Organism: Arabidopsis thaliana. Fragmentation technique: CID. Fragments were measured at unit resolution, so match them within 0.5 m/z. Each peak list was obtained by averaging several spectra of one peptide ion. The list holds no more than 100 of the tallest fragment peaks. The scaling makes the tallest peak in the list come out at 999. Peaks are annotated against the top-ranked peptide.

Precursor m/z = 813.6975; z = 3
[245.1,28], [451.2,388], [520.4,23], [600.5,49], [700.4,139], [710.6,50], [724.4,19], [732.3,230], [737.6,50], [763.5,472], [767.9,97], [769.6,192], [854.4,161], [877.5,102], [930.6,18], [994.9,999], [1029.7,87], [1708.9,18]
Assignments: {"451.2": "y4", "732.3": "y7", "877.5": "b5", "854.4": "b12^2+", "994.9": "b15^2+", "245.1": "y2-H2O", "1029.7": "b16-H2O^2+"}
Interpretation: [+304.2054]-IDC[+57.0215]PSPTC[+57.0215]NPTC[+57.0215]PAISTED
P(correct): 60%
Other possibilities: none in contention